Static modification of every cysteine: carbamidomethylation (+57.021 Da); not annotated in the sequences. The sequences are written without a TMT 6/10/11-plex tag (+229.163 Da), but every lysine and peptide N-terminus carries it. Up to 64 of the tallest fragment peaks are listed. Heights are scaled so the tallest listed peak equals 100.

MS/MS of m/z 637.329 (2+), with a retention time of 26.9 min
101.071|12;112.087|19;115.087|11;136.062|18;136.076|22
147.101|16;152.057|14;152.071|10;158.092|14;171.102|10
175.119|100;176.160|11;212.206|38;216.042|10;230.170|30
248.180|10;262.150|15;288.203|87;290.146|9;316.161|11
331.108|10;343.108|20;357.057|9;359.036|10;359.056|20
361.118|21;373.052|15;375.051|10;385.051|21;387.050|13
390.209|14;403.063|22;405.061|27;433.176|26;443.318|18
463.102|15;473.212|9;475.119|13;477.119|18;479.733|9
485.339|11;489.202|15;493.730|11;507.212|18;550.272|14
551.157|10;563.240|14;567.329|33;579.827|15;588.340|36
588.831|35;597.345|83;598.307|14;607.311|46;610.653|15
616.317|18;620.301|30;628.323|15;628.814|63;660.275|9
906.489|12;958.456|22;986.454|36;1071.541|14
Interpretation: VREY(+79.97)ELR - high
Mods: phosphorylation on Y4; Molecular formula: C50[13C]4H90N14[15N]O18P; Calculated mass: 1272.6430 Da; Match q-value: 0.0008; Protein: Large ribosomal subunit protein uL5 (RPL11, P62913); Protein positions: 89-95; Organism: Homo sapiens
Assigned peaks: {"imm(R-NH3)": 112.087, "imm(Y)": 136.076, "y1-NH3": 158.092, "y1": 175.119, "imm(Y(ph))": 216.042, "whole tag": 230.170, "y2": 288.203, "y6(2+)": 473.212, "b2": 485.339, "b5(2+)": 493.730, "b6(2+)": 550.272, "prec-H3PO4(2+)": 588.340, "prec-H2O(2+)": 628.323, "prec-NH3(2+)": 628.814, "y4": 660.275, "a5": 958.456, "b5": 986.454}

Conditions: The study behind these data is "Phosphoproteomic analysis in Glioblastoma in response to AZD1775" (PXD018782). This one is from Homo sapiens. Conditions of this sample: strain: patient-derived xenograft line GBM84; material: glioblastoma xenograft tumour tissue; health: glioblastoma; method: TMT10plex labelling. The enzyme used for digestion was trypsin. Fragmentation technique: HCD.